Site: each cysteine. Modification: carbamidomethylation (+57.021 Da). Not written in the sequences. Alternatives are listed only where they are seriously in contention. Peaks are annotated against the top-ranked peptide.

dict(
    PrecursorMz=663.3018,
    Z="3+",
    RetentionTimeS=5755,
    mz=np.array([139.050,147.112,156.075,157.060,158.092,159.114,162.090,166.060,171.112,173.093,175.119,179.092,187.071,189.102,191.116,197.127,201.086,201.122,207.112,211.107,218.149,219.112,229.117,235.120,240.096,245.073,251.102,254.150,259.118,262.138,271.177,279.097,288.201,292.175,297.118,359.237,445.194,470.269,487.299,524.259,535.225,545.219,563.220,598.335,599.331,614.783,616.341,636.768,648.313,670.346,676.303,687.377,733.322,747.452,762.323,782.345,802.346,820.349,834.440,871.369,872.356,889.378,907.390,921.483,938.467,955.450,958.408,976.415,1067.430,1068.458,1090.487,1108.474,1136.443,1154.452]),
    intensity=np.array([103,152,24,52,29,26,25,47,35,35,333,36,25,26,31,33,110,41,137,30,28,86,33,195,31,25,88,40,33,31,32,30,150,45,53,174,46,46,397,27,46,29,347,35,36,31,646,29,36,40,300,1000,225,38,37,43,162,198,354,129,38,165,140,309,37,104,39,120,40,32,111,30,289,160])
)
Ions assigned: 175.12: y(1) | 288.20: y(2) | 359.24: y(3) | 487.30: y(4) | 616.34: y(5) | 687.38: y(6) | 834.44: y(7) | 921.48: y(8) | 297.12: b(3) | 563.22: b(5) | 676.30: b(6) | 733.32: b(7) | 820.35: b(8) | 907.39: b(9) | 1067.43: b(10) | 1154.45: b(11) | 158.09: y(1)-NH3 | 271.18: y(2)-NH3 | 470.27: y(4)-NH3 | 598.34: y(5)-H2O | 670.35: y(6)-NH3 | 802.35: b(8)-H2O | 889.38: b(9)-H2O | 445.19: b(9)-H2O^2+ | 1136.44: b(11)-H2O | 535.23: a(5) | 648.31: a(6) | 171.11: int. IG | 173.09: int. AE-CO | 191.12: int. FA-CO | 201.09: int. AE | 219.11: int. FA
Peptide: [-17.0265]-QGQEHIGSSCSFAEQALR 99%
Elemental formula: C82H126N26O30S
Calculated monoisotopic mass: 1986.8854 Da
Explained intensity: 73%
Cleavages seen: 14 of 17
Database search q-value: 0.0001
Taxon: Mus musculus
Residues the ladder does not order: Q1-Q3, E4-H5

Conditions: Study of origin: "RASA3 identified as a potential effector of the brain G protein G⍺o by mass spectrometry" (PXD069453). Sample: Mus musculus. The study asks whether activated Gαo directly binds effector proteins in the brain. Gαo complexes were immunopurified from mouse brain lysates pretreated with GDP or GTPγS, with control IgG immunoprecipitations as negative controls, in triplicate, and analysed by LC-MS/MS to find proteins enriched with active Gαo. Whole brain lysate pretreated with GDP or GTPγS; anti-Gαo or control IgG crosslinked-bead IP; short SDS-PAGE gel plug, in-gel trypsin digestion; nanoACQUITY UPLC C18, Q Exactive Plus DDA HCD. Protein digestion was performed with trypsin. MS used: Q Exactive Plus.